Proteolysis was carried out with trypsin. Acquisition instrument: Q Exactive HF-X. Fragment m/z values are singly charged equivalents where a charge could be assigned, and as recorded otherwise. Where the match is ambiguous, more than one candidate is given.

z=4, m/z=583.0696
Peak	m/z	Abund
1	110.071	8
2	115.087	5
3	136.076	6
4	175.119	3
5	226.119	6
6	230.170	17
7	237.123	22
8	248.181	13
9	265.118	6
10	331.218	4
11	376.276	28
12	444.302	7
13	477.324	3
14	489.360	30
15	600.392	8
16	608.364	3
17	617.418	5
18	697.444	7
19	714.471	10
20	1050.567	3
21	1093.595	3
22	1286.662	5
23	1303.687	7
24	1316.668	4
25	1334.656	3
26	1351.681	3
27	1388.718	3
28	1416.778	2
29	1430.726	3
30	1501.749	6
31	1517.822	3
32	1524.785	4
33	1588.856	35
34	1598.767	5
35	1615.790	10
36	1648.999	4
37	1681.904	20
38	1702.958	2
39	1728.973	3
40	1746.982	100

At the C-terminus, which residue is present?
K = lysine.

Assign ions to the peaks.
y(2)	489.360
y(1)	376.276
a(2)	237.123
cleaved tag	230.170
b(12)	1615.790
y(4)	714.471
y(3)-NH3	600.392
imm(H)	110.071
y(4)-NH3	697.444
b(2)	265.118
b(11)	1501.749
imm(Y)	136.076
y(3)	617.418
b(12)-NH3	1598.767
b(9)	1316.668
b(7)	1050.567

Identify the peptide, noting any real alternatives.
TYEEGLK(+229.16)HEANNPQLK(+229.16) (99%)

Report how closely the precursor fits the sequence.
The calculated m/z comes out at 583.0693, for an error of +0.6 ppm.

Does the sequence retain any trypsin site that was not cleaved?
1 found, after K7.

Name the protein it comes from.
Stress-induced-phosphoprotein 1 (STIP1, P31948), residues 94 to 109.

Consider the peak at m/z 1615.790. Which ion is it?
m/z 1615.790 is assigned as b(12), that is, the first 12 residues (TYEEGLKHEANN), charge 1+.